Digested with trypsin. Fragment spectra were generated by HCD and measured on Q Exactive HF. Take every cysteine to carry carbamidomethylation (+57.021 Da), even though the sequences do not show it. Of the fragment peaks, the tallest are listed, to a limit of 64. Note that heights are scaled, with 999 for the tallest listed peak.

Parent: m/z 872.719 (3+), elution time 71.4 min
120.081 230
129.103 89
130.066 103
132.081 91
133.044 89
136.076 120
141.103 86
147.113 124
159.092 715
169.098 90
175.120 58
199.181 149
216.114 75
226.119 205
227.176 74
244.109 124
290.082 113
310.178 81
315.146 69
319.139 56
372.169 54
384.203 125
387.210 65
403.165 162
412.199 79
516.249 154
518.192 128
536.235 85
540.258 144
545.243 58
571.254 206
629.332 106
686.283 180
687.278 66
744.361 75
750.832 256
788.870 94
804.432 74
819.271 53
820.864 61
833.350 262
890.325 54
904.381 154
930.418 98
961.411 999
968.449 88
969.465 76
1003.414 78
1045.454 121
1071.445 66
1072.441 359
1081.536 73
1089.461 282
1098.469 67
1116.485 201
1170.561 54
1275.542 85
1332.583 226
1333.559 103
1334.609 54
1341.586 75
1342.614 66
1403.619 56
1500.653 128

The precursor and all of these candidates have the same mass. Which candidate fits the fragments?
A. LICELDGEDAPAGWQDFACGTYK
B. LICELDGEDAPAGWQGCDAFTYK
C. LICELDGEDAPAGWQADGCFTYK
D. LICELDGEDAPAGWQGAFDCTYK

Candidate D: LICELDGEDAPAGWQGAFDCTYK. The counts of b and y ions that match are 19 for A, 20 for B, 19 for C and 23 for D.

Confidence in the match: 0.99
Interpreted peaks: 961.411 = y8 | 159.092 = imm. W | 1072.441 = y9-NH3 | 1089.461 = y9 | 833.350 = y6 | 750.832 = y13++ | 120.081 = imm. F | 1332.583 = y11 | 571.254 = y4 | 226.119 = internal-PAG | 1116.485 = b10 | 686.283 = y5 | 403.165 = internal-ICE | 904.381 = y7 | 516.249 = b4 | 199.181 = a2 | 540.258 = internal-PAGWQ | 1500.653 = y13 | 518.192 = internal-CELD | 147.113 = y1 | 244.109 = internal-GW | 1045.454 = b9 | 136.076 = imm. Y | 290.082 = internal-CE | 629.332 = b5 | 930.418 = b8 | 169.098 = internal-AP | 133.044 = imm. C(cam) | 129.103 = y1-H2O | 141.103 = internal-AP-CO | 1275.542 = y10 | 536.235 = y9-H2O++ | 310.178 = y2 | 412.199 = internal-PAGW | 744.361 = b6 | 1341.586 = b13 | 216.114 = internal-GW-CO | 227.176 = b2 | 315.146 = internal-WQ | 1098.469 = b10-H2O | 1071.445 = y9-H2O | 387.210 = b3 | 545.243 = y9++ | 1403.619 = y12 | 372.169 = internal-GWQ